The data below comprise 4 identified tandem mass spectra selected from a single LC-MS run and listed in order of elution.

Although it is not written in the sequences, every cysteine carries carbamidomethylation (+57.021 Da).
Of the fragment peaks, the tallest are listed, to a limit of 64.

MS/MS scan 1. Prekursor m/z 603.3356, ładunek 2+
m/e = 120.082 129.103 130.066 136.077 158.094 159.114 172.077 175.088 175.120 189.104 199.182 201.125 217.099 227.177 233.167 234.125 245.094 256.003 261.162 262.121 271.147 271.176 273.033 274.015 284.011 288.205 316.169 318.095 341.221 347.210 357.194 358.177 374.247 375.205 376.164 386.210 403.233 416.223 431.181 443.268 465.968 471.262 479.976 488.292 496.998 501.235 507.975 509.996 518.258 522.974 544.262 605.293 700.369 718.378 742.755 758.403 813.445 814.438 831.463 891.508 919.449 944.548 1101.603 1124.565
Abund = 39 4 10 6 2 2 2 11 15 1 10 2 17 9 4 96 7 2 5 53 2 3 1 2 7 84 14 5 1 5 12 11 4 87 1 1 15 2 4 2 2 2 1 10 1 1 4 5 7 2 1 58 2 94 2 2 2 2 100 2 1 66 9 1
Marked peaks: 175.120 (y(1) +R), 288.205 (y(2) +L), 403.233 (y(3) +D), 518.258 (y(4) +D), 605.293 (y(5) +S), 718.378 (y(6) +I), 831.463 (y(7) +L), 944.548 (y(8) +L), 262.121 (b(2) +NF), 375.205 (b(3) +L), 488.292 (b(4) +L), 158.094 (y(1)-17), 271.176 (y(2)-17), 386.210 (y(3)-17), 501.235 (y(4)-17), 700.369 (y(6)-18), 813.445 (y(7)-18), 814.438 (y(7)-17), 245.094 (b(2)-17), 357.194 (b(3)-18), 358.177 (b(3)-17), 471.262 (b(4)-17), 234.125 (a(2)), 347.210 (a(3)), 199.182 (int LL-28), 201.125 (int IS), 227.177 (int LL), 233.167 (int FL-28), 261.162 (int FL), 318.095 (int SDD), 374.247 (int FLL), 431.181 (int ISDD), 120.082 (imm F)
Call: NFLLISDDLR [near certain, 99%]
Matched intensity: 87%

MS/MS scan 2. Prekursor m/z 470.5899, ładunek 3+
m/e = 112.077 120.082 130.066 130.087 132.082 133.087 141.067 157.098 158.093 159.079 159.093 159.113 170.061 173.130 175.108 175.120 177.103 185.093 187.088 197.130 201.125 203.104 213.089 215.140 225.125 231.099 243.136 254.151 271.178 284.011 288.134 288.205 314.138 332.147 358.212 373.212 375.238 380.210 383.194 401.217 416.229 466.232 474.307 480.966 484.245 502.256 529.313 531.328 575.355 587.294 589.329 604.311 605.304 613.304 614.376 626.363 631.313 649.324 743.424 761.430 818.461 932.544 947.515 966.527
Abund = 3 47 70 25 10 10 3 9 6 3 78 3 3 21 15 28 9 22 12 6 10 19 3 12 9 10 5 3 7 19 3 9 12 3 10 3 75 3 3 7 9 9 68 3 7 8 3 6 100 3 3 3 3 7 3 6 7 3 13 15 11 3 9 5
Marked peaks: 175.120 (y(1) +R), 288.205 (y(2) +L), 375.238 (y(3) +S), 474.307 (y(4) +V), 575.355 (y(5) +T), 761.430 (y(6) +W), 203.104 (b(2) +TT), 332.147 (b(3) +E), 502.256 (b(5) +LG), 649.324 (b(6) +F), 158.093 (y(1)-17), 271.178 (y(2)-17), 358.212 (y(3)-17), 743.424 (y(6)-18), 947.515 (y(8)-18), 185.093 (b(2)-18), 314.138 (b(3)-18), 484.245 (b(5)-18), 631.313 (b(6)-18), 175.108 (a(2)), 173.130 (int TV-28), 201.125 (int TV), 213.089 (int TE-18), 215.140 (int EL-28), 225.125 (int EL-18), 231.099 (int TE), 243.136 (int EL), 288.134 (int WT), 120.082 (imm F), 159.093 (imm W)
Call: TTELGFWTVSLR [near certain, 99%]
Matched intensity: 69%

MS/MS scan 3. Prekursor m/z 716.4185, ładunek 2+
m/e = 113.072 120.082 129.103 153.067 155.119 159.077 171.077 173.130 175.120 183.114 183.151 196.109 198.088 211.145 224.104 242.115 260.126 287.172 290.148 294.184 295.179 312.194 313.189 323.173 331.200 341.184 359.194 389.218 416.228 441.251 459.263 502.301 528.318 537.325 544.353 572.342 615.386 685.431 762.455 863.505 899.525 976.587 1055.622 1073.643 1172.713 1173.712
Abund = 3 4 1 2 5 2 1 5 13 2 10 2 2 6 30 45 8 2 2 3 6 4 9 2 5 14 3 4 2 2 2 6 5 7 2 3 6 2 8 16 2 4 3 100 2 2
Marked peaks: 175.120 (y(1) +R), 290.148 (y(2) +D), 389.218 (y(3) +V), 502.301 (y(4) +L), 615.386 (y(5) +L), 762.455 (y(6) +F), 863.505 (y(7) +T), 976.587 (y(8) +L), 1073.643 (y(9) +P), 537.325 (y(9)(2+)), 1172.713 (y(10) +V), 159.077 (b(2) +AS), 260.126 (b(3) +T), 359.194 (b(4) +V), 1055.622 (y(9)-18), 528.318 (y(9)-18(2+)), 242.115 (b(3)-18), 341.184 (b(4)-18), 331.200 (a(4)), 183.151 (int PL-28), 211.145 (int PL), 294.184 (int PLT-18), 312.194 (int PLT), 459.263 (int PLTF), 685.431 (int PLTFLL), 120.082 (imm F), 1173.712 (y(10)+i)
Call: ASTVPLTFLLVDR [near certain, 99%]
Matched intensity: 77%

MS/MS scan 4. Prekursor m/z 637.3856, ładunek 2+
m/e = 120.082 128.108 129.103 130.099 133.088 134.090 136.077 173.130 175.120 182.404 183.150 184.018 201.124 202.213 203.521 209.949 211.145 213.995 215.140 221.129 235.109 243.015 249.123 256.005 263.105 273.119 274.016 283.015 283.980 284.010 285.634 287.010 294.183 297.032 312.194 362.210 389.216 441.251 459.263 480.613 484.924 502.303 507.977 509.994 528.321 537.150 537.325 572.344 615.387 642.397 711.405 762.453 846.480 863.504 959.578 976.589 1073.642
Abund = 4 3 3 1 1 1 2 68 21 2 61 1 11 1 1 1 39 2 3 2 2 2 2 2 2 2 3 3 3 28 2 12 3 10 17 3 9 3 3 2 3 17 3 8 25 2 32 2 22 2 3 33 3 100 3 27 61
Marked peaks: 175.120 (y(1) +R), 389.216 (y(3) +VD), 502.303 (y(4) +L), 615.387 (y(5) +L), 762.453 (y(6) +F), 863.504 (y(7) +T), 976.589 (y(8) +L), 1073.642 (y(9) +P), 537.325 (y(9)(2+)), 201.124 (b(2) +TV), 273.119 (y(2)-17), 846.480 (y(7)-17), 528.321 (y(9)-18(2+)), 173.130 (a(2)), 183.150 (int PL-28), 211.145 (int PL), 215.140 (int LT), 221.129 (int TF-28), 249.123 (int TF), 294.183 (int PLT-18), 312.194 (int PLT), 362.210 (int LTF), 459.263 (int PLTF), 572.344 (int PLTFL), 120.082 (imm F)
Call: TVPLTFLLVDR [near certain, 99%]
Matched intensity: 83%

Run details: Organism of origin: Homo sapiens. The technique used to fragment the peptides was HCD.